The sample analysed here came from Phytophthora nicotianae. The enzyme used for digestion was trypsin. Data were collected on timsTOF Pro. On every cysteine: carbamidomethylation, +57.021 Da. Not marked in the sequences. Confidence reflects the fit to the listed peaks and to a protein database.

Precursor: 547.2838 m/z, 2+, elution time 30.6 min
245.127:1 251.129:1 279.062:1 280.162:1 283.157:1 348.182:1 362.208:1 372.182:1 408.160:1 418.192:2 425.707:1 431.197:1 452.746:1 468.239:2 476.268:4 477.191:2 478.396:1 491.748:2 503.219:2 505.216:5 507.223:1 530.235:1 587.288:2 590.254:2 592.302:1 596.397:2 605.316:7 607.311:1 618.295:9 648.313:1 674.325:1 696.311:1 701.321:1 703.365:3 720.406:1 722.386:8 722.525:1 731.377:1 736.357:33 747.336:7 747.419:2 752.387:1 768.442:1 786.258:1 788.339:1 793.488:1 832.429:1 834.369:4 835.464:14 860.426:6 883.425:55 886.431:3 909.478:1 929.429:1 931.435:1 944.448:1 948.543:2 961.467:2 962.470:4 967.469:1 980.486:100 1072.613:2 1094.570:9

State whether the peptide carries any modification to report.
Negative.

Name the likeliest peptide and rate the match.
LPFMELESK
Est. probability: 0.99
Competing matches: none

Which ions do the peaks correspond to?
  245.127 int(PF)
  408.160 int(FME)
  476.268 y4
  503.219 int(MELE)
  505.216 int(PFME)
  605.316 y5
  618.295 b5
  731.377 b6
  736.357 y6
  747.336 int(PFMELE)
  832.429 a7
  860.426 b7
  883.425 y7
  962.470 y8-H2O
  980.486 y8

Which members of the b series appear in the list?
b5, b6 and b7.

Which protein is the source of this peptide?
Uncharacterized protein (AM587_10016007, W2JCW2), residues 97 to 105; number of other genes with the same peptide: 1.